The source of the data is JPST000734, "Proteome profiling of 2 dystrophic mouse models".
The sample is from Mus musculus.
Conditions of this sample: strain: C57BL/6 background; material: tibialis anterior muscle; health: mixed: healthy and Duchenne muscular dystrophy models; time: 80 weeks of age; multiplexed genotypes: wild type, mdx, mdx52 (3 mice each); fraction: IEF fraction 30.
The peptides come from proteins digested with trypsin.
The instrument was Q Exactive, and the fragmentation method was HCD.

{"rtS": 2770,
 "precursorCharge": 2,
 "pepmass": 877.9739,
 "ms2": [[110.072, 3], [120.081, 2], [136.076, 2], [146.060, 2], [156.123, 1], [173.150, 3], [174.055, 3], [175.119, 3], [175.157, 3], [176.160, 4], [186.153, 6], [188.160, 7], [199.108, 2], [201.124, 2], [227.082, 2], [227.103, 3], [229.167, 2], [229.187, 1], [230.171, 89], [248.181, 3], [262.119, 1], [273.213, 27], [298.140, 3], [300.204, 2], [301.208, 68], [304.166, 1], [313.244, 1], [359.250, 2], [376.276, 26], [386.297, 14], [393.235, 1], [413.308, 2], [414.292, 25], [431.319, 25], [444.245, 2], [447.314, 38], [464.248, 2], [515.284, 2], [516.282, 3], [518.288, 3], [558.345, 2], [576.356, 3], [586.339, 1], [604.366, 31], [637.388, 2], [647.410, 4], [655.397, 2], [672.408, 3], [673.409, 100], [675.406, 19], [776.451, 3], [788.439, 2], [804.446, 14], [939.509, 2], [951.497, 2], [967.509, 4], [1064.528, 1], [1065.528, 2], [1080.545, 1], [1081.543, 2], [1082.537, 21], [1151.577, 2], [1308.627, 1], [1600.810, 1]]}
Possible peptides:
1. (+229.16)-AIW(+3.99)AEYDPEAK(+229.16) - fairly confident, 90%
PTMs: a TMT 6/10/11-plex tag on the N-terminus, oxidation to kynurenine on W3 and a TMT 6/10/11-plex tag on K11
Monoisotopic mass: 1753.9292 Da
Intensity explained: 84%
Backbone bonds with an ion: 10 of 10
Protein: Voltage-dependent L-type calcium channel subunit alpha-1S (Cacna1s, Q02789)
Protein positions: 1404-1414
Organism: Mus musculus
Neutral mass: 1753.933 Da
Fragment matches: y1+ = 376.276 | y2+ = 447.314 | y3+ = 576.356 | y4+ = 673.409 | y5+ = 788.439 | y6+ = 951.497 | y7+ = 1080.545 | y8+ = 1151.577 | b1+ = 301.208 | b2+ = 414.292 | b3+ = 604.366 | b4+ = 675.406 | b5+ = 804.446 | b6+ = 967.509 | b7+ = 1082.537 | b9+ = 1308.627 | y1-NH3+ = 359.250 | y3-H2O+ = 558.345 | y4-H2O+ = 655.397 | b7-H2O+ = 1064.528 | a1+ = 273.213 | a2+ = 386.297 | a4+ = 647.410 | a5+ = 776.451 | a6+ = 939.509 | internal PE-CO = 199.108 | internal PE = 227.103 | internal W(+3.99)A = 262.119 | internal PEA = 298.140 | internal IW(+3.99) = 304.166 | Y immonium = 136.076 | cleaved tag = 230.171 | b7-H2O+ isotope = 1065.528 | y7+ isotope = 1081.543